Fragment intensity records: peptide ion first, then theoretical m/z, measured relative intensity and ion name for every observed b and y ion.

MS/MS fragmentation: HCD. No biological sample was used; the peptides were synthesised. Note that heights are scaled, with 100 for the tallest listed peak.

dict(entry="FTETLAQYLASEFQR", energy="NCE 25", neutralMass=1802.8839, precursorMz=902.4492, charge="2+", peakList=[(175.119, 19, "y1"), (249.123, 15, "b2"), (303.178, 8, "y2"), (378.166, 10, "b3"), (450.246, 30, "y3"), (479.214, 23, "b4"), (579.289, 30, "y4"), (592.298, 24, "b5"), (663.335, 19, "b6"), (663.346, 19, "y11^2+"), (666.321, 81, "y5"), (737.358, 93, "y6"), (778.391, 6, "y13^2+"), (791.393, 16, "b7"), (850.442, 85, "y7"), (954.457, 19, "b8"), (1013.505, 80, "y8"), (1067.541, 15, "b9"), (1138.578, 10, "b10"), (1141.564, 77, "y9"), (1212.601, 100, "y10"), (1325.685, 22, "y11"), (1426.733, 19, "y12"), (1555.775, 8, "y13")])

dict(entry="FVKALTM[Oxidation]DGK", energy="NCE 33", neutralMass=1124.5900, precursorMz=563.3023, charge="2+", peakList=[(147.113, 49, "y1"), (204.134, 44, "y2"), (247.144, 14, "b2"), (440.234, 100, "y8^2+"), (446.276, 13, "b4"), (567.244, 22, "y5"), (680.328, 35, "y6"), (751.365, 79, "y7"), (879.460, 60, "y8")])

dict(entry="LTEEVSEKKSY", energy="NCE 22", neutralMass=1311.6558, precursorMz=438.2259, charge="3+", peakList=[(182.081, 1, "y1"), (215.139, 10, "b2"), (263.155, 1, "y4^2+"), (269.113, 2, "y2"), (344.182, 1, "b3"), (371.193, 1, "y6^2+"), (397.208, 1, "y3"), (420.727, 3, "y7^2+"), (473.224, 1, "b4"), (485.248, 6, "y8^2+"), (525.303, 1, "y4"), (549.769, 62, "y9^2+"), (566.298, 1, "b10^2+"), (600.293, 100, "y10^2+"), (654.346, 1, "y5"), (741.378, 4, "y6"), (840.446, 2, "y7"), (969.489, 2, "y8"), (1098.531, 1, "y9")])

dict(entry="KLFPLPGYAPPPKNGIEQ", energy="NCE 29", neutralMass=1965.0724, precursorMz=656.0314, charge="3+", peakList=[(147.076, 57, "y1"), (242.186, 2, "b2"), (276.119, 5, "y2"), (377.237, 3, "b7^2+"), (389.255, 7, "b3"), (393.211, 2, "y7^2+"), (441.738, 24, "y8^2+"), (458.768, 3, "b8^2+"), (486.307, 2, "b4"), (490.264, 100, "y9^2+"), (494.287, 8, "b9^2+"), (525.783, 3, "y10^2+"), (542.813, 4, "b10^2+"), (599.392, 18, "b5"), (753.466, 27, "b7"), (785.415, 22, "y7"), (845.988, 3, "b16^2+"), (882.468, 45, "y8"), (910.509, 5, "b17^2+"), (916.529, 26, "b8"), (979.521, 53, "y9"), (987.566, 48, "b9")])

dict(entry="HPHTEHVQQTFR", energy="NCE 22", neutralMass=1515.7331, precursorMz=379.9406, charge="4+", peakList=[(161.597, 1, "y2^2+"), (175.119, 12, "y1"), (186.593, 13, "b3^2+"), (212.121, 3, "y3^2+"), (235.119, 34, "b2"), (237.116, 2, "b4^2+"), (247.114, 3, "b6^3+"), (276.150, 3, "y4^2+"), (280.137, 3, "b7^3+"), (301.638, 4, "b5^2+"), (322.187, 49, "y2"), (322.823, 48, "b8^3+"), (340.180, 5, "y5^2+"), (365.509, 16, "b9^3+"), (370.167, 100, "b6^2+"), (372.178, 10, "b3"), (382.528, 2, "y9^3+"), (389.714, 7, "y6^2+"), (399.192, 3, "b10^3+"), (419.701, 31, "b7^2+"), (423.235, 79, "y3"), (428.214, 14, "y10^3+"), (458.243, 6, "y7^2+"), (460.565, 34, "y11^3+"), (473.226, 1, "b4"), (483.731, 44, "b8^2+"), (522.765, 4, "y8^2+"), (547.760, 12, "b9^2+"), (551.294, 76, "y4"), (573.289, 17, "y9^2+"), (598.284, 1, "b10^2+"), (602.268, 11, "b5"), (641.818, 2, "y10^2+"), (679.352, 10, "y5"), (739.327, 10, "b6"), (778.421, 2, "y6"), (838.395, 3, "b7"), (915.480, 1, "y7")])

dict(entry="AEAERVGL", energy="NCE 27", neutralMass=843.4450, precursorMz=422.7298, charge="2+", peakList=[(132.102, 4, "y1"), (189.123, 6, "y2"), (201.087, 37, "b2"), (272.124, 2, "b3"), (279.138, 1, "b5^2+"), (287.171, 1, "y5^2+"), (288.192, 1, "y3"), (322.690, 2, "y6^2+"), (328.672, 1, "b6^2+"), (357.182, 2, "b7^2+"), (387.211, 1, "y7^2+"), (401.167, 1, "b4"), (444.293, 6, "y4"), (557.268, 3, "b5"), (573.336, 14, "y5"), (644.373, 100, "y6"), (656.336, 2, "b6"), (713.358, 2, "b7"), (773.415, 7, "y7")])

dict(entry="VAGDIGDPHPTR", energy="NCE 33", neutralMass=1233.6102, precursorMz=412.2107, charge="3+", peakList=[(171.113, 21, "b2"), (175.119, 16, "y1"), (228.134, 2, "b3"), (255.643, 16, "y4^2+"), (276.167, 3, "y2"), (304.169, 44, "y5^2+"), (343.161, 6, "b4"), (361.683, 2, "y6^2+"), (373.219, 86, "y3"), (390.193, 5, "y7^2+"), (446.735, 8, "y8^2+"), (504.249, 1, "y9^2+"), (510.278, 11, "y4"), (532.760, 4, "y10^2+"), (568.278, 3, "y11^2+"), (607.331, 100, "y5"), (722.358, 4, "y6"), (779.379, 16, "y7"), (892.464, 2, "y8")])

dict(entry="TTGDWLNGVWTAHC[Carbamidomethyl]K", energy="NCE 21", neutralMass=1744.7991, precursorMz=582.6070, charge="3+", peakList=[(147.113, 1, "y1"), (203.103, 26, "b2"), (401.687, 5, "y6^2+"), (515.240, 2, "y4"), (536.753, 5, "y9^2+"), (593.295, 8, "y10^2+"), (686.335, 9, "y11^2+"), (743.848, 9, "y12^2+"), (772.359, 100, "y13^2+"), (802.366, 10, "y6"), (822.883, 12, "y14^2+")])

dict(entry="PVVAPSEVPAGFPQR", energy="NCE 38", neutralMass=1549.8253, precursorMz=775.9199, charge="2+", peakList=[(175.119, 45, "y1"), (197.128, 100, "b2"), (296.197, 41, "b3"), (367.234, 12, "b4"), (400.230, 7, "y3"), (772.410, 37, "y7"), (871.478, 16, "y8"), (1087.553, 10, "y10"), (1184.606, 51, "y11"), (1255.643, 18, "y12"), (1354.711, 16, "y13")])

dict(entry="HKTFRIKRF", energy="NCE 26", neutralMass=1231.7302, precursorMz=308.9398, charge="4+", peakList=[(133.584, 6, "b2^2+"), (161.597, 6, "y2^2+"), (166.086, 5, "y1"), (184.108, 2, "b3^2+"), (224.131, 3, "b5^3+"), (240.494, 2, "y5^3+"), (266.161, 27, "b2"), (282.187, 4, "y4^2+"), (289.517, 6, "y6^3+"), (304.524, 5, "b7^3+"), (322.187, 20, "y2"), (323.199, 14, "y7^3+"), (335.693, 10, "b5^2+"), (356.558, 13, "b8^3+"), (360.237, 55, "y5^2+"), (365.898, 9, "y8^3+"), (433.772, 100, "y6^2+"), (450.282, 16, "y3"), (484.295, 44, "y7^2+"), (563.366, 9, "y4")])

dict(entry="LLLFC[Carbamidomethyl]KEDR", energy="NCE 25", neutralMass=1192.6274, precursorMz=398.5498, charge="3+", peakList=[(175.119, 6, "y1"), (227.175, 18, "b2"), (274.145, 1, "y4^2+"), (290.146, 6, "y2"), (340.259, 1, "b3"), (354.161, 19, "y5^2+"), (419.188, 7, "y3"), (427.695, 46, "y6^2+"), (484.237, 100, "y7^2+"), (487.328, 1, "b4"), (540.779, 43, "y8^2+"), (547.283, 12, "y4"), (707.314, 22, "y5"), (854.383, 11, "y6"), (967.467, 1, "y7")])

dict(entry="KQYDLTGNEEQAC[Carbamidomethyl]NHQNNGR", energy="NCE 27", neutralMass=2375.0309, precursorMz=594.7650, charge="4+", peakList=[(175.119, 2, "y1"), (232.140, 2, "y2"), (257.161, 3, "b2"), (333.811, 1, "y8^3+"), (346.183, 3, "y3"), (357.490, 2, "y9^3+"), (363.176, 5, "y6^2+"), (375.195, 8, "b6^2+"), (400.176, 6, "y10^3+"), (420.224, 6, "b3"), (460.226, 9, "y4"), (460.727, 3, "b8^2+"), (486.204, 3, "y12^3+"), (500.212, 31, "y8^2+"), (524.219, 3, "y13^3+"), (525.249, 19, "b9^2+"), (535.251, 32, "b4"), (535.731, 100, "y9^2+"), (543.226, 5, "y14^3+"), (576.908, 6, "y15^3+"), (588.285, 11, "y5"), (589.770, 5, "b10^2+"), (599.760, 85, "y10^2+"), (648.335, 58, "b5"), (653.799, 2, "b11^2+"), (664.281, 93, "y11^2+"), (725.344, 7, "y6"), (728.803, 48, "y12^2+"), (749.383, 30, "b6"), (785.824, 23, "y13^2+"), (806.404, 14, "b7"), (814.335, 38, "y14^2+"), (839.387, 4, "y7"), (864.859, 7, "y15^2+"), (920.447, 17, "b8"), (999.417, 4, "y8"), (1049.490, 11, "b9"), (1070.454, 4, "y9"), (1178.532, 3, "b10")])

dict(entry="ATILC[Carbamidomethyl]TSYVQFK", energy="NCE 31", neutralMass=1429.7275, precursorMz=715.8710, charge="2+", peakList=[(147.113, 44, "y1"), (173.092, 33, "b2"), (286.176, 30, "b3"), (294.181, 49, "y2"), (399.260, 9, "b4"), (422.240, 35, "y3"), (521.308, 20, "y4"), (684.372, 18, "y5"), (771.404, 28, "y6"), (872.451, 45, "y7"), (910.434, 6, "b8"), (1032.482, 100, "y8"), (1145.566, 51, "y9"), (1258.650, 8, "y10")])